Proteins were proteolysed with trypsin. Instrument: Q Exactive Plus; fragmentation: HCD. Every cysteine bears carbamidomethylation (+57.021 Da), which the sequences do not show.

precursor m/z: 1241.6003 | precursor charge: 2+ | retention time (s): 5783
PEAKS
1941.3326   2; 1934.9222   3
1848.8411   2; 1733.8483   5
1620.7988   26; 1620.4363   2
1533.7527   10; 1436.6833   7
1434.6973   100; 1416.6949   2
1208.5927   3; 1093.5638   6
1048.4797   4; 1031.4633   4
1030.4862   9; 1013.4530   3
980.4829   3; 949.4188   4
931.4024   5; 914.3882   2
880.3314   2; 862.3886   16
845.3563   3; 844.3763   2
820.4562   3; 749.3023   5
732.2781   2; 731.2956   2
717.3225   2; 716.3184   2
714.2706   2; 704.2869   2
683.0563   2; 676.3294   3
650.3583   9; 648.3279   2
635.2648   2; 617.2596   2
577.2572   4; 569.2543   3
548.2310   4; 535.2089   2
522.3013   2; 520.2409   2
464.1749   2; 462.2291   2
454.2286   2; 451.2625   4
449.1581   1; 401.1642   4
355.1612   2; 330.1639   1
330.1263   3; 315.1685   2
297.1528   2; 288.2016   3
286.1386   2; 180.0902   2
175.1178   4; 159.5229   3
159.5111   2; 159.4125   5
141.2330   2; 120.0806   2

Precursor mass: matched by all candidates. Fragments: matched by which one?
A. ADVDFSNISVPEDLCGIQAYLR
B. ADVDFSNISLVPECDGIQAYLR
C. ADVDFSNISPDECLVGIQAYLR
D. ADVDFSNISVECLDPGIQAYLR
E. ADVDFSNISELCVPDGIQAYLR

A fits best. The b and y ion matches total 20 for A, 15 for B, 15 for C, 17 for D and 15 for E.

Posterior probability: 99%
Ion assignments: immonium F at 120.0806 | y1+ at 175.1178 | b3+ at 286.1386 | y2+ at 288.2016 | int DVD at 330.1263 | b4+ at 401.1642 | y3+ at 451.2625 | int FSNI at 462.2291 | int DFSN at 464.1749 | y4+ at 522.3013 | b5+ at 548.2310 | b6-H2O+ at 617.2596 | b6+ at 635.2648 | y5+ at 650.3583 | b7-H2O+ at 731.2956 | b7-NH3+ at 732.2781 | b7+ at 749.3023 | y7+ at 820.4562 | b8-H2O+ at 844.3763 | b8-NH3+ at 845.3563 | b8+ at 862.3886 | b9-H2O+ at 931.4024 | b9+ at 949.4188 | y8+ at 980.4829 | b10-H2O+ at 1030.4862 | b10-NH3+ at 1031.4633 | b10+ at 1048.4797 | y9+ at 1093.5638 | y10+ at 1208.5927 | y12-H2O+ at 1416.6949 | y12+ at 1434.6973 | y13+ at 1533.7527 | y14+ at 1620.7988 | y15+ at 1733.8483 | y17+ at 1934.9222